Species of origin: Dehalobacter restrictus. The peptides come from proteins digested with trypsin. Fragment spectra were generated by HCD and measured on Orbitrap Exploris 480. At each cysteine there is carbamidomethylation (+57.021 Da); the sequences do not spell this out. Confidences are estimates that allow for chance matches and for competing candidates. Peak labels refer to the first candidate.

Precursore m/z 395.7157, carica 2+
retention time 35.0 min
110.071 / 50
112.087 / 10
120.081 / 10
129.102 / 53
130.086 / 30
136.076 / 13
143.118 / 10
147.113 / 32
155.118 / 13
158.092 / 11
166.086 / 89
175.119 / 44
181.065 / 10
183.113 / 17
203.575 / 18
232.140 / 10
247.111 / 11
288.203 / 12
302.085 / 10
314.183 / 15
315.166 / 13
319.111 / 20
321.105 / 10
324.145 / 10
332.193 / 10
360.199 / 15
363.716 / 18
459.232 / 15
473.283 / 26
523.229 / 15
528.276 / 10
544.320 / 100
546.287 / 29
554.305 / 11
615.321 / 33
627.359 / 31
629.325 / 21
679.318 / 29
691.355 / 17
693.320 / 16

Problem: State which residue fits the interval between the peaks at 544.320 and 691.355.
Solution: The peaks are 147.035 apart, matching methionine (M) with oxidation with residue mass 147.035.

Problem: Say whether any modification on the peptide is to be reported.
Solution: Yes, report oxidation on M2.

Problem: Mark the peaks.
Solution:
y1: 175.119
y2: 232.140
y3: 360.199
y4: 473.283
y5: 544.320
y6: 691.355
b2: 247.111
y1-NH3: 158.092
y6-CH4SO: 627.359
b2-CH4SO: 183.113
precursor-CH4SO(2+): 363.716
imm. R-NH3: 112.087

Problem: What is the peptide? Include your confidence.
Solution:
1. VM(+15.99)ALQGR	almost certain, 99%

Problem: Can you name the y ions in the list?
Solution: y1, y2, y3, y4, y5 and y6.

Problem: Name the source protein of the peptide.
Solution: Purine nucleoside phosphorylase (GQ588_07020, A0A857DGG7), residues 79 to 85.